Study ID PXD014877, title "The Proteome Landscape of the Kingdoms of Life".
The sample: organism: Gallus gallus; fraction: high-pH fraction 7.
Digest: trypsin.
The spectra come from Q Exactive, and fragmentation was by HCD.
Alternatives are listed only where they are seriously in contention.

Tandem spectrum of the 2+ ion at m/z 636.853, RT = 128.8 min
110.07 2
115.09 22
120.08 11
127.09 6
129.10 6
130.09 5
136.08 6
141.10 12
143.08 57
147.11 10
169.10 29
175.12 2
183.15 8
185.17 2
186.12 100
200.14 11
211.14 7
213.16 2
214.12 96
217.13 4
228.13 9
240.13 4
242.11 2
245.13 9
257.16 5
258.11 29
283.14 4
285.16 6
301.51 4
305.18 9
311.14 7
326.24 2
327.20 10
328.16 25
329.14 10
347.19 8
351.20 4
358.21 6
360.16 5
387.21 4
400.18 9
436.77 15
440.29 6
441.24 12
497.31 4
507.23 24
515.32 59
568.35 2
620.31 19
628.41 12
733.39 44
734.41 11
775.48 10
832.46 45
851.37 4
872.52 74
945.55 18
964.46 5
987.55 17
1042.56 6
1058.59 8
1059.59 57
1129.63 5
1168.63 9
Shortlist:
1. NVNLVLLC[Carbamidomethyl]AEK | 99%
Mods: carbamidomethylation on C8; Formula: C55H97N15O17S; Monoisotopic mass: 1271.6908 Da; Explained intensity: 51%; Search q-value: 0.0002; Precursor neutral mass: 1271.691 Da; Order taken from the database: N1-V2, A9-E10
Peak identities:
mz,ion
147.11,y_1 +K
347.19,y_3 +AE
507.23,y_4 +C[Carbamidomethyl]
620.31,y_5 +L
733.39,y_6 +L
832.46,y_7 +V
945.55,y_8 +L
1059.59,y_9 +N
214.12,b_2 +NV
328.16,b_3 +N
441.24,b_4 +L
129.10,y_1-H2O
130.09,y_1-NH3
1042.56,y_9-NH3
311.14,b_3-NH3
186.12,a_2
185.17,internal LV-CO
200.14,internal NL-CO
213.16,internal LV
228.13,internal NL
326.24,internal LVL
327.20,internal VNL
387.21,internal LLC[Carbamidomethyl]
440.29,internal NLVL
Looks chimeric with: AAAADPFLPLSAK [z=2] - b_2 143.08, b_4 285.16, y_3 305.18, b_5 400.18, y_5 515.32, y_6 628.41, y_7 775.48, y_8 872.52, y_9 987.55, y_10 1058.59, y_11 1129.63